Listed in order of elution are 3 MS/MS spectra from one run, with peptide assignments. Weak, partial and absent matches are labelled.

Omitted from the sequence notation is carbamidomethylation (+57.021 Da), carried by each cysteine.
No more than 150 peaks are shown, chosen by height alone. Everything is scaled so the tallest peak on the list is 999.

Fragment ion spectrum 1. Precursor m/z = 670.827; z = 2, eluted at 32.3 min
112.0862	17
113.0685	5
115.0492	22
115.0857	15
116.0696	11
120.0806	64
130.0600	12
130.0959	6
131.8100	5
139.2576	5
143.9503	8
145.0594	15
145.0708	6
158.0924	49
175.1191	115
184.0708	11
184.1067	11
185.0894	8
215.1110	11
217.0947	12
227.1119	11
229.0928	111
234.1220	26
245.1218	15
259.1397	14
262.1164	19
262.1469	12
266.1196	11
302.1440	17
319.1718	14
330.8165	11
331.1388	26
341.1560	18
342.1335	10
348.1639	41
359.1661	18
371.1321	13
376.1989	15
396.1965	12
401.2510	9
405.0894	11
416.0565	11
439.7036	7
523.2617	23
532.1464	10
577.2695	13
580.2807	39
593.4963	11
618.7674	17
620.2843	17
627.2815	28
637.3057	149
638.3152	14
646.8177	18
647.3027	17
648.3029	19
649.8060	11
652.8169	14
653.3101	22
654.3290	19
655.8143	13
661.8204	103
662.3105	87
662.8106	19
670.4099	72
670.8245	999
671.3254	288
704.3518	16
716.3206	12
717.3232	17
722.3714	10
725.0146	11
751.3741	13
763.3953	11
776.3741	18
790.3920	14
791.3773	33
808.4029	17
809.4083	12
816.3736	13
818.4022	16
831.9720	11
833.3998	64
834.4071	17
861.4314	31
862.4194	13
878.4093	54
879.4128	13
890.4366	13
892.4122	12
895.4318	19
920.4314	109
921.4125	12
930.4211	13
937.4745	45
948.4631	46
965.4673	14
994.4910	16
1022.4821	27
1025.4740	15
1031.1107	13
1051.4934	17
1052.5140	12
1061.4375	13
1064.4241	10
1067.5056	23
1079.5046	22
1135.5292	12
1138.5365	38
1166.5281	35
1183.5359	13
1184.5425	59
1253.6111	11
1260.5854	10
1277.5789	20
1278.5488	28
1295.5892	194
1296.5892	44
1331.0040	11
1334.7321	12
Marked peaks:
ion	m/z
p++	670.82
p++ isotope	671.33
y7+	637.31
y1+	175.12
b3+	229.09
p-H2O++	661.82
p-NH3++	662.31
immonium F	120.08
y1-NH3+	158.09
y10-NH3+	948.46
y6+	580.28
a13+	1138.54
b13+	1166.53
y9-NH3+	861.43
b11+	1022.48
internal-NF-CO	234.12
y5+	523.26
b2+	115.05
b12+	1079.50
p-NH3++ isotope	662.81
internal-NF	262.12
y4-NH3+	359.17
immonium R-NH3	112.09
y3-NH3+	302.14
y7-NH3+	620.28
a11+	994.49
b7+	704.35
b9+	818.40
y2-NH3+	245.12
internal-SG	145.06
y4+	376.20
b10+	965.47
a9+	790.39
y3+	319.17
y2+	262.15
Candidate peptides:
1. GGNFSGR[+28.0313]GGFGGSR | leaning
Observed mass: 1339.639 Da

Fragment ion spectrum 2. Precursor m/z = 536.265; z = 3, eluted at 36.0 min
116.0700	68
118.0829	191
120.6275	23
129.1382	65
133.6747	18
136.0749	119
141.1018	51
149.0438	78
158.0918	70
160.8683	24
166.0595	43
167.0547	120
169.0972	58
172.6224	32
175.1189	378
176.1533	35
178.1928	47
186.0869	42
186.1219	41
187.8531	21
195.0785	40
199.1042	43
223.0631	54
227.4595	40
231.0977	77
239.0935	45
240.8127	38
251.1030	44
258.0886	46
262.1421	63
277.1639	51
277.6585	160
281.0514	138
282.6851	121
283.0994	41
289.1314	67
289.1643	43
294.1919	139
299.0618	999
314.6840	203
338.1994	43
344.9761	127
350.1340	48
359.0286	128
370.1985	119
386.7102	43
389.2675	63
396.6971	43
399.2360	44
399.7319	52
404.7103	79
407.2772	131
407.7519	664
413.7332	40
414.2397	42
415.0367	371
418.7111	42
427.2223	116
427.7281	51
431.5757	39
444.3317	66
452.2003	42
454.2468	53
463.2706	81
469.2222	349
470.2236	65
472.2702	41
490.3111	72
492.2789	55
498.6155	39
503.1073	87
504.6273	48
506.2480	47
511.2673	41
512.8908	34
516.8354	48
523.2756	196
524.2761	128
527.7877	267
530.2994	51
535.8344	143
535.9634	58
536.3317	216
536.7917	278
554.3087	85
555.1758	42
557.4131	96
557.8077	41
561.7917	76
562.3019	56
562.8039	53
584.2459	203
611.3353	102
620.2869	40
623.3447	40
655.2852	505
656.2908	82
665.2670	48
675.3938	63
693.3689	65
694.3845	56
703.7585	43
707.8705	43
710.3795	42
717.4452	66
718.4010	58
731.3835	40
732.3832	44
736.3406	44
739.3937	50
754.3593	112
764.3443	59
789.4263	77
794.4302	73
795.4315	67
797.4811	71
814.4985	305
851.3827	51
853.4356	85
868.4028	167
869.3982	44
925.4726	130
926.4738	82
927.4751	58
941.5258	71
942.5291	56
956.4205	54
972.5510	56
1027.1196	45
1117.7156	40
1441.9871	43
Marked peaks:
ion	m/z
y5+	655.29
y1+	175.12
y3+	469.22
y4+	584.25
y7+	868.40
b4++	277.66
b2+	294.19
b3+	407.28
immonium Y	136.07
b6++	370.20
b7++	427.22
y6+	754.36
b5+	611.34
b7+	853.44
b4+	554.31
y5+ isotope	656.29
b4-CH4SO+	490.31
y1-NH3+	158.09
y2-NH3+	289.13
y3+ isotope	470.22
a1+	129.14
b6-CH4SO+	675.39
b3-H2O+	389.27
b7++ isotope	427.73
y7-NH3+	851.38
b2-NH3+	277.16
b6+	739.39
internal-ADY	350.13
y7+ isotope	869.40
y6-H2O+	736.34
y3-NH3+	452.20
b7-NH3++	418.71
Candidate peptides:
1. K[+28.0313]HIM[+15.9949]GQNVADYMR | fairly confident
Mods: dimethylation on K1 and oxidation on M4
Theoretical neutral mass: 1605.7756 Da
Matched intensity: 30%
Bond coverage: 10 of 12
Observed mass: 1605.773 Da
Order taken from the database: K1-H2, Y11-M12

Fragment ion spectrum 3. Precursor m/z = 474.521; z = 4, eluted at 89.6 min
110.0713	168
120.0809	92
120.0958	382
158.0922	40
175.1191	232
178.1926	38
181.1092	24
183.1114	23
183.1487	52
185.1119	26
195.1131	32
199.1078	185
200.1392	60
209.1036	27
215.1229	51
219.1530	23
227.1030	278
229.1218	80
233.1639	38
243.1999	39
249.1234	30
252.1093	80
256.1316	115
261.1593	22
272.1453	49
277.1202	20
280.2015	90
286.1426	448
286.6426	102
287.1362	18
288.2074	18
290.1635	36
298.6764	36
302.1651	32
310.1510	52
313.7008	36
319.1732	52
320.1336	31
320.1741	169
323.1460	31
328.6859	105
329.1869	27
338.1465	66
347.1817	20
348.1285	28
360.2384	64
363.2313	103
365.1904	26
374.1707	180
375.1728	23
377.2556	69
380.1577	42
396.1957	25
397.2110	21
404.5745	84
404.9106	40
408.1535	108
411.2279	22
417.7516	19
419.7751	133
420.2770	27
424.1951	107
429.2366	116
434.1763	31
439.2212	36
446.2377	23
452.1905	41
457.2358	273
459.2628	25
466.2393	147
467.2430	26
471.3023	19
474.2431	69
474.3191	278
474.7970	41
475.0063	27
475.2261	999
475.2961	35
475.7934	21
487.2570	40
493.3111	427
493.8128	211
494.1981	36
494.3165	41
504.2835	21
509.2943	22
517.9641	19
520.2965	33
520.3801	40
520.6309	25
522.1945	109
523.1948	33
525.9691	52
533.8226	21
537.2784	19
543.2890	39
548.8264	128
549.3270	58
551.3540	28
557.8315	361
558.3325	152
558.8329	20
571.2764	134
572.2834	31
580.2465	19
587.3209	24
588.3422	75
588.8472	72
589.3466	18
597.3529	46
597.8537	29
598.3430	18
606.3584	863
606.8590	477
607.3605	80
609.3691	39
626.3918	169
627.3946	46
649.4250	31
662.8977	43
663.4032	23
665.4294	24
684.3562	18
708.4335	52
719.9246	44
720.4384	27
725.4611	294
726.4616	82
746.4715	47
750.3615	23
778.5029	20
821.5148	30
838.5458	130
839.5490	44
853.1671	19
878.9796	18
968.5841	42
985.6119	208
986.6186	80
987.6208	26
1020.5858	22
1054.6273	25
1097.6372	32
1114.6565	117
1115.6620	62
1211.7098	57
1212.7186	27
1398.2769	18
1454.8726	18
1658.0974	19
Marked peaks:
ion	m/z
y10++	606.36
y10++ isotope	606.86
b5++	286.14
y8++	493.31
a1+	120.10
y9++	557.83
y6+	725.46
internal-PE	227.10
b4+	457.24
y1+	175.12
y8++ isotope	493.81
y8+	985.61
internal-PE-CO	199.11
internal-PEF	374.17
y5+	626.39
b3+	320.17
immonium H	110.07
y9++ isotope	558.33
y4+	466.24
b5+	571.28
y7++	419.78
y7+	838.55
y9-H2O++	548.83
y9+	1114.66
a4+	429.24
internal-TAHN	424.20
y6++	363.23
b5++ isotope	286.64
immonium F	120.08
y10+++	404.57
y6+ isotope	726.46
y10++ 2nd isotope	607.36
b4++	229.12
internal-HN	252.11
y8+ isotope	986.62
y9+ isotope	1115.66
y9-H2O++ isotope	549.33
y10+	1211.71
y3+	319.17
internal-TAH	310.15
y13+++	525.97
y6-NH3+	708.43
internal-PEFIVK[+32.0564]	746.47
y5+ isotope	627.39
y10-H2O++	597.35
y12++	719.92
y7+ isotope	839.55
y11++	662.90
y8-NH3+	968.58
y8++ 2nd isotope	494.32
internal-LPEF	487.26
internal-FIVK[+32.0564]	520.38
y1-NH3+	158.09
y10+++ isotope	404.91
y5-NH3+	609.37
internal-FI-CO	233.16
y5++	313.70
b4-H2O+	439.22
y9-NH3+	1097.64
b3-H2O+	302.17
internal-AHN	323.15
b5+ isotope	572.28
internal-EF-CO	249.12
y7-NH3+	821.51
y10-H2O++ isotope	597.85
internal-AH	209.10
y7++ isotope	420.28
y10+ isotope	1212.72
internal-HNL	365.19
y4+ isotope	467.24
y8+ 2nd isotope	987.62
internal-AH-CO	181.11
internal-PEF isotope	375.17
y11++ isotope	663.40
internal-FI	261.16
internal-EF	277.12
y9++ 2nd isotope	558.83
b6+	684.36
Candidate peptides:
1. [+32.0564]-DTAHNLPEFIVK[+32.0564]FGSR | fairly confident
Mods: a deuterated dimethyl label on the N-terminus and a deuterated dimethyl label on K12
Theoretical neutral mass: 1894.0552 Da
Matched intensity: 70%
Bond coverage: 12 of 15
Observed mass: 1894.055 Da
Order taken from the database: D1-A3, G14-S15

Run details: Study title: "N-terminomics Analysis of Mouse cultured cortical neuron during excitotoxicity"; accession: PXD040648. The sample was prepared from Mus musculus. The study asks which neuronal proteins are proteolytically processed during glutamate-induced excitotoxicity, using N-terminomics (TAILS) on cultured mouse cortical neurons. Untreated neurons and neurons treated with 100 µM glutamate, with or without 20 µM calpeptin, for 30 or 240 min were differentially dimethyl-labelled and combined 1:1, in three biological replicates. These runs appear to be fractions of a calpeptin plus glutamate, 240 min, replicate 3 mix. Recorded for this sample: strain: C57BL/6; material: primary cortical neurons (embryonic, 7 days in vitro); medium: neurobasal medium with B27; extract: N-terminal peptide enrichment (TAILS); fraction: fraction 2. Digestion: trypsin. Precursors were fragmented using HCD; instrument: LTQ Orbitrap.